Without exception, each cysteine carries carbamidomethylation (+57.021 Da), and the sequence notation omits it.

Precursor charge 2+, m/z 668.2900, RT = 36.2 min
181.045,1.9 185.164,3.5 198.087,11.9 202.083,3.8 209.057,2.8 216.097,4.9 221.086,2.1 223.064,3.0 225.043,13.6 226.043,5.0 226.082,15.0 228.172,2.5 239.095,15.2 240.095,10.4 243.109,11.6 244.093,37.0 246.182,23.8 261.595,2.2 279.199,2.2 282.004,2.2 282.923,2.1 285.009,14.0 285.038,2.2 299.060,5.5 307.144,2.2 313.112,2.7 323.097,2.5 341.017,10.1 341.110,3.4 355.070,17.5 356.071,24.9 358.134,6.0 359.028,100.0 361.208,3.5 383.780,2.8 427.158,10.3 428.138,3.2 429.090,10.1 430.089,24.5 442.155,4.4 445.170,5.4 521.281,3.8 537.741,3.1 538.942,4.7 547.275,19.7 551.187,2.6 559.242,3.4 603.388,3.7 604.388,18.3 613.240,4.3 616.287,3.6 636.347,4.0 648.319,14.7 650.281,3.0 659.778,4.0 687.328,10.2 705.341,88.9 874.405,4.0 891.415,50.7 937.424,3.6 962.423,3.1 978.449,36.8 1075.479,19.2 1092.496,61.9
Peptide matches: {"N(+0.98)QNSWGTGEDVK": 0.55, "NQ(+0.98)NSWGTGEDVK": 0.35}
Same sequence; the site is what is uncertain.
Peak identities under the best match: 705.341 [y7+], 1092.496 [y10+], 891.415 [y8+], 244.093 [b2+], 978.449 [y9+], 246.182 [y2+], 547.275 [y5+], 1075.479 [y10-NH3+], 226.082 [b2-H2O+], 648.319 [y6+], 243.109 [int. QN], 427.158 [b4-H2O+], 687.328 [y7-H2O+], 358.134 [b3+], 445.170 [b4+], 216.097 [a2+], 613.240 [b5-H2O+], 659.778 [parent-NH3++], 202.083 [int. NS], 361.208 [y3+], 341.110 [b3-NH3+], 428.138 [b4-NH3+], 537.741 [y10-H2O++], 228.172 [y2-H2O+]

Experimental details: Material from Homo sapiens was analysed. Experimental condition: material: exosomes (extracellular vesicles) from AML blasts; clinical group: acute myeloid leukemia; method: LC-MS/MS, Q Exactive. The digestion used trypsin. Precursors were fragmented using HCD.